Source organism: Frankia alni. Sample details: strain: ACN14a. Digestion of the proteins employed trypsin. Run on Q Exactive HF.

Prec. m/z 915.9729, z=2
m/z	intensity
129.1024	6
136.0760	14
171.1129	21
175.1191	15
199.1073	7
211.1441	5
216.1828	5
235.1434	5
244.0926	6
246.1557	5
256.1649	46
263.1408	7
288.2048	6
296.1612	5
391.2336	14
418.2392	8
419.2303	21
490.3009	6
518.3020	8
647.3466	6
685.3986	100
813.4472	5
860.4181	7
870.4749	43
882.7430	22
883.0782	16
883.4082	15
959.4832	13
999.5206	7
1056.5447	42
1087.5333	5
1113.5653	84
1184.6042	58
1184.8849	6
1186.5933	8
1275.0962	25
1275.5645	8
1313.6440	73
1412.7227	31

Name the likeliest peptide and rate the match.
AALYVEAGGEGQPGLATAR
Confidence in the match: secure, 99%

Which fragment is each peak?
685.3986 = y7+ | 1113.5653 = y12+ | 1313.6440 = y14+ | 1184.6042 = y13+ | 256.1649 = b3+ | 870.4749 = y9+ | 1056.5447 = y11+ | 1412.7227 = y15+ | 419.2303 = b4+ | 171.1129 = GL internal | 175.1191 = y1+ | 391.2336 = a4+ | 136.0760 = immonium Y | 518.3020 = b5+ | 418.2392 = y4+ | 999.5206 = y10+ | 263.1408 = YV internal | 490.3009 = a5+ | 647.3466 = b6+ | 244.0926 = GGE internal | 235.1434 = YV-CO internal | 246.1557 = y2+ | 813.4472 = y8+

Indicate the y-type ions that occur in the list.
y1, y2, y4, y7, y8, y9, y10, y11, y12, y13, y14 and y15.

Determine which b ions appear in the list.
b3, b4, b5 and b6.